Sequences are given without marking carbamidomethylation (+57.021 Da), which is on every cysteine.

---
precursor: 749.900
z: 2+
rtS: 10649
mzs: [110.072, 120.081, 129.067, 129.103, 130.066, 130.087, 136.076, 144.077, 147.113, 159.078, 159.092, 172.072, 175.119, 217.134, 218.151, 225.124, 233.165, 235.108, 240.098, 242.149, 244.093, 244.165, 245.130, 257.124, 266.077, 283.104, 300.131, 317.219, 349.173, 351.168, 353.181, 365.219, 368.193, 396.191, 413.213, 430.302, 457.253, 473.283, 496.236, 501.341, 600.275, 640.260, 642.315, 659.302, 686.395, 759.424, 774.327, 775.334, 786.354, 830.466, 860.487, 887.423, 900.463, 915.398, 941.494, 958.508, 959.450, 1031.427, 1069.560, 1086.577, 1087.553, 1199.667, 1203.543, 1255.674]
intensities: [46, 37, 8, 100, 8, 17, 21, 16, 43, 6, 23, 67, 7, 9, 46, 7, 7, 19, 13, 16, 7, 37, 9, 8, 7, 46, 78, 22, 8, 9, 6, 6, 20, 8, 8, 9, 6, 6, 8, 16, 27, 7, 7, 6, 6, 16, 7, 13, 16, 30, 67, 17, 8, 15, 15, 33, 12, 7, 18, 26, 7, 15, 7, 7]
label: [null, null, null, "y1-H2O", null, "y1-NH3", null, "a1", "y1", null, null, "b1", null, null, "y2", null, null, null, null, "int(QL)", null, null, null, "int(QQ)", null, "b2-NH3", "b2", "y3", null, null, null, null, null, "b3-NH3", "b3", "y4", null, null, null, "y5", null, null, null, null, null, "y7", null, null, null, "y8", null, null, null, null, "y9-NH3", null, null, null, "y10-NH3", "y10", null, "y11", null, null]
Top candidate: (carb)-QQLQQAEEALVAK
Certainty: 99%
Modifications: carbamylation on the N-terminus | Formula: C63H107N19O23 | From protein: NF-kappa-B essential modulator (IKBKG, Q9Y6K9) | Residues: 265-277 | Order not shown by the fragments: none

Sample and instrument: Material from Homo sapiens was analysed. Sample details: strain: HEK293T; material: cells; method: Q Exactive, data-dependent MS/MS. Digestion protease: trypsin. Ion dissociation was performed by HCD.